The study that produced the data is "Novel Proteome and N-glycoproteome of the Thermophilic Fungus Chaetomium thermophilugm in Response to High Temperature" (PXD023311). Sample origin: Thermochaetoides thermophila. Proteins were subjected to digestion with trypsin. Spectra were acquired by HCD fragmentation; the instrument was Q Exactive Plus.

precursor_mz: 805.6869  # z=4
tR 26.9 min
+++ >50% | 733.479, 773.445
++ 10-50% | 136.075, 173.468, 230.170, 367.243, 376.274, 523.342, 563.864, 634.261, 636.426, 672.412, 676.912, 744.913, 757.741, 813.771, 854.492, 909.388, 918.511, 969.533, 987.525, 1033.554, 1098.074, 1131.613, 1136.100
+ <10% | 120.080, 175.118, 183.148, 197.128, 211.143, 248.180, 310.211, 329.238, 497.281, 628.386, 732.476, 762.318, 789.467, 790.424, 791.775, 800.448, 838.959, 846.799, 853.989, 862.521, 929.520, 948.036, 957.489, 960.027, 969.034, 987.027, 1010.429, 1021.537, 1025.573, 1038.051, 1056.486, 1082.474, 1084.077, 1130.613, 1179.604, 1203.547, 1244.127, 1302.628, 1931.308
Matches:
* (tmt)-VTLEPK(tmt)PEPQEETEEYEPLFK(tmt), 99%
Modifications: a TMT 6/10/11-plex tag on the N-terminus, a TMT 6/10/11-plex tag on K6 and a TMT 6/10/11-plex tag on K21; Formula: C139[13C]12H234N27[15N]3O46; Calculated mass: 3218.7207 Da; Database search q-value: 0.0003; Species: Chaetomium thermophilum; Observed mass: 3218.718 Da
Ions assigned: immonium F at 120.080; immonium Y at 136.075; int. PL-CO at 183.148; int. PL at 211.143; whole tag at 230.170; b1 at 329.238; y4 2+ at 367.243; y1 at 376.274; y2 at 523.342; b6 2+ at 563.864; y3 at 636.426; b4 at 672.412; b8 2+ at 676.912; y4 at 733.479; b10 2+ at 789.467; b11 2+ at 853.989; b11 2+ iso1 at 854.492; y5 at 862.521; b12 2+ at 918.511; b13-H2O 2+ at 960.027; b13 2+ at 969.034; b13 2+ iso1 at 969.533; b14 2+ at 1033.554; b15 2+ at 1098.074; b16 2+ at 1179.604; b17 2+ at 1244.127